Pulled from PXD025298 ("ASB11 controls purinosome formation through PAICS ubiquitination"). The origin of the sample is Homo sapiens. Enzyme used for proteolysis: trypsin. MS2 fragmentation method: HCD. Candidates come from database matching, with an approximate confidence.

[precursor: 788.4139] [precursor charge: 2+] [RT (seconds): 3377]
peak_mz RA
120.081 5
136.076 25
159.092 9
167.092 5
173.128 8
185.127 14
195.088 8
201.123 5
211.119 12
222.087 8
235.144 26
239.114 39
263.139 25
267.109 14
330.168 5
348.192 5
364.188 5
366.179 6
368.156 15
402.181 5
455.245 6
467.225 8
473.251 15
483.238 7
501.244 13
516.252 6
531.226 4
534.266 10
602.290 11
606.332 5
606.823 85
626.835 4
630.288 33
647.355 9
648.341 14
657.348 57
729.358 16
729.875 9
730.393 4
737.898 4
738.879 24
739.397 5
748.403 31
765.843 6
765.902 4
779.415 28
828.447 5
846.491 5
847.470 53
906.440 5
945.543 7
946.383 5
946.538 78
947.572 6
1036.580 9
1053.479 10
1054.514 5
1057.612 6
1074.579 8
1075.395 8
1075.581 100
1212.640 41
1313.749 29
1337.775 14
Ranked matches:
  VYTHEVVTLWYR(+10) (99%)
Calculated mass: 1574.8121 Da
Error: +0.7 ppm
Intensity explained: 82%
Bonds covered: 11 of 11
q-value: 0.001
Precursor neutral mass: 1574.813 Da
Order not shown by the fragments: none
Ions assigned: 1075.581 -> y8, 606.823 -> y9 2+, 946.538 -> y7, 657.348 -> y10 2+, 847.470 -> y6, 1212.640 -> y9, 239.114 -> TH internal, 630.288 -> b5, 748.403 -> y5, 779.415 -> prec-H2O 2+, 235.144 -> a2, 263.139 -> b2, 136.076 -> Y immonium, 738.879 -> y11 2+, 729.358 -> b6, 368.156 -> THE internal, 473.251 -> a4, 267.109 -> HE internal, 185.127 -> y1, 648.341 -> y10-H2O 2+, 501.244 -> b4, 211.119 -> TH-CO internal, 602.290 -> a5, 534.266 -> y3, 729.875 -> y11-H2O 2+, 159.092 -> W immonium, 647.355 -> y4, 173.128 -> VT-CO internal, 467.225 -> THEV internal, 483.238 -> b4-H2O, 366.179 -> HEV internal, 516.252 -> y3-H2O, 348.192 -> y2, 201.123 -> VT internal, 402.181 -> YTH internal, 364.188 -> b3, 531.226 -> YTHE internal, 730.393 -> y5-H2O